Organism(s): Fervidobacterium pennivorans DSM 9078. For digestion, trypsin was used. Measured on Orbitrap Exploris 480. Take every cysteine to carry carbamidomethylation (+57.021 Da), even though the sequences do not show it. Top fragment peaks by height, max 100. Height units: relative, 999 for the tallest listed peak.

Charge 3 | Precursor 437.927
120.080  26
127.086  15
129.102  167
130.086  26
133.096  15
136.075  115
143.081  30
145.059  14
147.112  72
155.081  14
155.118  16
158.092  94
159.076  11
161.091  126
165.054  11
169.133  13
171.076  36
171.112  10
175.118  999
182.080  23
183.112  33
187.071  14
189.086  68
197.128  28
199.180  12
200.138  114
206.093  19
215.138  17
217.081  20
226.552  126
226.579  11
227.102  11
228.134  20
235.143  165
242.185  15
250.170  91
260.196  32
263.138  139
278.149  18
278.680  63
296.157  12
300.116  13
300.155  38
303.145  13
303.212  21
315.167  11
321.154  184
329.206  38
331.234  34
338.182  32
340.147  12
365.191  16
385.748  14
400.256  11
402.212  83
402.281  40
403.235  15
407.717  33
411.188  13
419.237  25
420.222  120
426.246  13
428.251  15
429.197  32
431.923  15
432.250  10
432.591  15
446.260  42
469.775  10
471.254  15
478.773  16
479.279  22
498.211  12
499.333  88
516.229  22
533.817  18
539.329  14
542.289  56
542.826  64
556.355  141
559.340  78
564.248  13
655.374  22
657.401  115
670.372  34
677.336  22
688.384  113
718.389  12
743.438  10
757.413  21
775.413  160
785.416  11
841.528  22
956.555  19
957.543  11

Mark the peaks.
y1 = 175.118, y5 = 556.355, b5-17^2+ = 263.138, y6 = 657.401, a2 = 200.138, y1-17 = 158.092, y4^2+ = 250.170, y4 = 499.333, y10^2+ = 542.826, y5^2+ = 278.680, b5 = 542.289, y3 = 402.281, DAL internal = 300.155, y6^2+ = 329.206, PV internal = 197.128, y8 = 841.528, b6 = 655.374, y2 = 303.212, b2 = 228.134, y9 = 956.555, y10-18^2+ = 533.817, LT internal = 215.138, y9^2+ = 478.773, LK internal = 242.185, precursor-18^3+ = 431.923, b4 = 471.254, LKDA internal = 428.251, GP-28 internal = 127.086, y7^2+ = 385.748, DA internal = 187.071, y5-17 = 539.329, GP internal = 155.081, PV-28 internal = 169.133, TG internal = 159.076, KDA internal = 315.167, y9-18^2+ = 469.775, precursor-17^3+ = 432.250

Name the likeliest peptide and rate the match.
  NLKDALTGPVKR, probability 90%

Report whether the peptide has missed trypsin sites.
2 (after K3 and K11).